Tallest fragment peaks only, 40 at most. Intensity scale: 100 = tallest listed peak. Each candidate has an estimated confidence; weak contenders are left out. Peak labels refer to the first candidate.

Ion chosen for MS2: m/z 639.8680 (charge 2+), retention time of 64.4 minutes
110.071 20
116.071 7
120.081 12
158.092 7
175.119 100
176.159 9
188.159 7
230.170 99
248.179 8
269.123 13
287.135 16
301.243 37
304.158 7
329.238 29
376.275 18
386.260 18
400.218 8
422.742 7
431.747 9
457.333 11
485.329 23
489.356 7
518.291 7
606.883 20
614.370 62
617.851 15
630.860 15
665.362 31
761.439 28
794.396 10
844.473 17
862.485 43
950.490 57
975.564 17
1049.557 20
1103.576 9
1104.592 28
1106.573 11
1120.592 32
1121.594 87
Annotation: 175.119 y1+, 304.158 y2+, 518.291 y4+, 665.362 y5+, 794.396 y6+, 950.490 y8+, 329.238 b1+, 386.260 b2+, 485.329 b3+, 614.370 b4+, 761.439 b5+, 862.485 b6+, 975.564 b7+, 158.092 y1-NH3+, 287.135 y2-NH3+, 400.218 y3-NH3+, 844.473 b6-H2O+, 301.243 a1+, 457.333 a3+, 630.860 prec-H2O++, 120.081 immonium F, 230.170 cleaved tag
Peptide: (tmt)-VGVEFTLER
How sure: 99%
Modifications: a TMT 6/10/11-plex tag on the N-terminus; Error: +2.5 ppm; Cleavages seen: 8 of 8; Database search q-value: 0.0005; Protein's organism: Mus musculus; Measured neutral mass: 1277.721 Da

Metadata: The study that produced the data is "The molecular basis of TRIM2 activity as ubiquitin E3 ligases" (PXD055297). The study's record names Homo sapiens and Mus musculus. Digested with trypsin. Spectra were acquired by HCD fragmentation.